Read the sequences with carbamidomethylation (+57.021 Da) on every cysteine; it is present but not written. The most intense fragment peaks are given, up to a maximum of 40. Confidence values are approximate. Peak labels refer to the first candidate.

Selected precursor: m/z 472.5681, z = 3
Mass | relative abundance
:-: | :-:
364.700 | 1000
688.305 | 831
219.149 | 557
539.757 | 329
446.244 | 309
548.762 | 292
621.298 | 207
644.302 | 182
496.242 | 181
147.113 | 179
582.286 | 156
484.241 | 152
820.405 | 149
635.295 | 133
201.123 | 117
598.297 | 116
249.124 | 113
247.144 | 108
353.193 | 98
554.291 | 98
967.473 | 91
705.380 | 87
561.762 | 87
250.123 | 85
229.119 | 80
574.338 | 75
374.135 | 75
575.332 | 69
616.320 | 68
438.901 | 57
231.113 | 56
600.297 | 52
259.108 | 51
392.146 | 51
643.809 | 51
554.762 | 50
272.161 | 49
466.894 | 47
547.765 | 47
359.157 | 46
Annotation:
mz,ion
147.11,y1
364.70,y5^2
688.31,b5
496.24,b7^2
561.76,b8^2
635.30,b9^2
466.89,precursor-NH3^3
374.14,int. EDF-H2O
392.15,int. EDF
582.29,int. FRMF
Candidate: WRTEDFRMFK, 0.90
Modifications: none | Theoretical neutral mass: 1414.6816 Da | Precursor error: +0.6 ppm | Bond coverage: 4 of 9 | Stretches of unproven order: W1-D5, F6-R7

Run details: Species in the dataset: Homo sapiens and Mus musculus. Recorded for this sample: genotype: JMJD5 wild type. The protease here was trypsin. MS instrument: Orbitrap Fusion Lumos | fragmentation: HCD.